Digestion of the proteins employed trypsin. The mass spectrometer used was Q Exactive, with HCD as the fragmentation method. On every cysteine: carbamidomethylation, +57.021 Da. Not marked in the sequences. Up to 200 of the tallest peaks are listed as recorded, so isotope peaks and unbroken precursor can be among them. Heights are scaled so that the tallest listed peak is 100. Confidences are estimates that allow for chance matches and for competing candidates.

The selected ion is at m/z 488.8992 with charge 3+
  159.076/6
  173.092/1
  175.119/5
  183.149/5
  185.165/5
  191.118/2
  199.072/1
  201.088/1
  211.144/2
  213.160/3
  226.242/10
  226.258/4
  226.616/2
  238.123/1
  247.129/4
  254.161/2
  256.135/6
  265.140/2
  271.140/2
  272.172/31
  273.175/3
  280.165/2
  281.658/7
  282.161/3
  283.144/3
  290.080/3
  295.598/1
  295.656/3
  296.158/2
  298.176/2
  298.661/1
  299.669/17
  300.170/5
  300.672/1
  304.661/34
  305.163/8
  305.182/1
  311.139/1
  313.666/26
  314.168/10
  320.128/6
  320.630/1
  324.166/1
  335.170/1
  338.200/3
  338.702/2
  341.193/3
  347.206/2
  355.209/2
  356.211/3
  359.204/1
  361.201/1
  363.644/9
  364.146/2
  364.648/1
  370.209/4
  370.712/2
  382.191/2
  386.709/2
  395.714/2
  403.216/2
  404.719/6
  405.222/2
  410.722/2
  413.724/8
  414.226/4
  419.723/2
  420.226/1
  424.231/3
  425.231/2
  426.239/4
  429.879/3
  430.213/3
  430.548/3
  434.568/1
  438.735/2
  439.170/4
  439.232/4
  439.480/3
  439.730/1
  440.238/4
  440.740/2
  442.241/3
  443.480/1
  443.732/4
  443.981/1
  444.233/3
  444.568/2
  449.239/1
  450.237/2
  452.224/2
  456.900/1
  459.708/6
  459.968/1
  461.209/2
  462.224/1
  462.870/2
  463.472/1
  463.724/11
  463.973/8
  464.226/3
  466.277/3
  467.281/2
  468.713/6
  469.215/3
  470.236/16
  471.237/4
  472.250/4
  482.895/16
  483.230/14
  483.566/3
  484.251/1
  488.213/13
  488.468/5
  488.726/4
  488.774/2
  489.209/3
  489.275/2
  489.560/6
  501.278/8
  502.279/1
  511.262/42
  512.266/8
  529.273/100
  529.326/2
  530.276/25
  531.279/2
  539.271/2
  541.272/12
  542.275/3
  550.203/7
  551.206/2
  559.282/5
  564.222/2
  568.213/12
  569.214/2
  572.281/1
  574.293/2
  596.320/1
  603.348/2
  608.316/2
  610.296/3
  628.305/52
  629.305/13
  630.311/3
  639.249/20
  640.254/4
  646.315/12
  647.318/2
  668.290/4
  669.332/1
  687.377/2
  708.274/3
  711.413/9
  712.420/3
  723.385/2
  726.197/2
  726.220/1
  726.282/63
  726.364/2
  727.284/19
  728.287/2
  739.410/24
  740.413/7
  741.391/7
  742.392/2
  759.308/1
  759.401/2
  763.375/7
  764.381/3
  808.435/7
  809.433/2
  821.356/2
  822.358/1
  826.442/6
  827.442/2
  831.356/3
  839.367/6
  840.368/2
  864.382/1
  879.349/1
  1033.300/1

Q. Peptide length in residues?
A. 13 residues.

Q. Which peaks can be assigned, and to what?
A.
y1+ +R	175.119
y2+ +P	272.172
y3+ +S[Phospho]	439.170
y4+ +E	568.213
y5+ +A	639.249
y5++	320.128
y6+ +S	726.282
y6++	363.644
y7+ +L	839.367
y8++ +P	468.713
b2+ +RP	254.161
b3+ +T	355.209
b4+ +S	442.241
b5+ +S	529.273
b5++	265.140
b6++ +P	313.666
b7+ +L	739.410
b7++	370.209
b8+ +S	826.442
b8++	413.724
b9++ +A	449.239
y3-H3PO4+	341.193
y4-H3PO4+	470.236
y4-H2O+	550.203
y5-H3PO4+	541.272
y5-H3PO4++	271.140
y6-H3PO4+	628.305
y6-H2O+	708.274
y7-H3PO4+	741.391
y7-H2O+	821.356
y8-H3PO4++	419.723
y8-H2O++	459.708
b4-H2O+	424.231
b5-H2O+	511.262
b5-H2O++	256.135
b6-H2O+	608.316
b6-H2O++	304.661
b7-H2O++	361.201
b8-H2O+	808.435
b8-H2O++	404.719
a5+	501.278
a7+	711.413
p-H2O+++	482.895
int. SA	159.076
int. AE-CO	173.092
int. PL-CO	183.149
int. AE	201.088
int. PL	211.144
int. SPL-H2O	280.165
int. SPL	298.176
y2+ iso1	273.175
b6-H2O++ iso1	305.163
b6++ iso1	314.168
y5++ iso1	320.630
y6++ iso1	364.146
y6++ iso2	364.648
b7++ iso1	370.712
b8-H2O++ iso1	405.222
b8++ iso1	414.226
y8-H3PO4++ iso1	420.226
b4-H2O+ iso1	425.231
y8++ iso1	469.215
y4-H3PO4+ iso1	471.237
p-H2O+++ iso1	483.230
p-H2O+++ iso2	483.566
a5+ iso1	502.279
b5-H2O+ iso1	512.266
b5+ iso1	530.276
b5+ iso2	531.279
y5-H3PO4+ iso1	542.275
y4-H2O+ iso1	551.206
y4+ iso1	569.214
y6-H3PO4+ iso1	629.305
y6-H3PO4+ iso2	630.311
y5+ iso1	640.254
a7+ iso1	712.420
y6+ iso1	727.284
y6+ iso2	728.287
b7+ iso1	740.413
y7-H3PO4+ iso1	742.392
b8-H2O+ iso1	809.433
y7-H2O+ iso1	822.358
b8+ iso1	827.442
y7+ iso1	840.368

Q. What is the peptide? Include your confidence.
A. {"RPTSSPLSAES[Phospho]PR": "99%"}